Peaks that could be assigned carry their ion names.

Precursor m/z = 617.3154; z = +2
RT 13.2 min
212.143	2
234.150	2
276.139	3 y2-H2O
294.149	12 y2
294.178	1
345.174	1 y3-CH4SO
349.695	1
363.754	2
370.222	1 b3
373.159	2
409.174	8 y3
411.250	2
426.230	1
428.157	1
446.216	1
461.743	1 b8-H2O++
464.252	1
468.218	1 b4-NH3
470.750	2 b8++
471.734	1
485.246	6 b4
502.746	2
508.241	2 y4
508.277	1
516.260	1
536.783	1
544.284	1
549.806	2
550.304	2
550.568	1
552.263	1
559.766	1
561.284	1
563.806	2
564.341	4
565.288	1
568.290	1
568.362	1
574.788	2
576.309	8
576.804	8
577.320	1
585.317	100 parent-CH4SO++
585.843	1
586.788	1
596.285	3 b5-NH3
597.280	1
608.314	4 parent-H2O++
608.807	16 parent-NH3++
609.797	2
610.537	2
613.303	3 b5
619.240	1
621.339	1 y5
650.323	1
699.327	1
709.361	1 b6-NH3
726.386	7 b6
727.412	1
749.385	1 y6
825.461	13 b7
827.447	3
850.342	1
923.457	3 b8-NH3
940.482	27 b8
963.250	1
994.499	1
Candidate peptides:
#1 NVRDQLVDM[+15.9949]K | high
Elemental formula: C50H88N16O18S | Theoretical neutral mass: 1232.6183 Da | Mass error: -1.7 ppm | Matched intensity: 74% | Backbone bonds with an ion: 6 of 9 | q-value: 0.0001 | Protein: Fibrinogen alpha chain (FGA, P02672) | Location: 161-170 | Organism: Bos taurus | Precursor neutral mass: 1232.616 Da | Stretches of unproven order: N1-R3, M9-K10

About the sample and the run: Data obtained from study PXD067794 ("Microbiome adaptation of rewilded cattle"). The origin of the sample is Bos taurus. Recorded for this sample: material: feces; setting: rewilded free-ranging herd, forest and coastal foraging; extract: microbial cell protein, in-gel tryptic digest. Protease for the digest: trypsin. Which instrument? timsTOF Pro.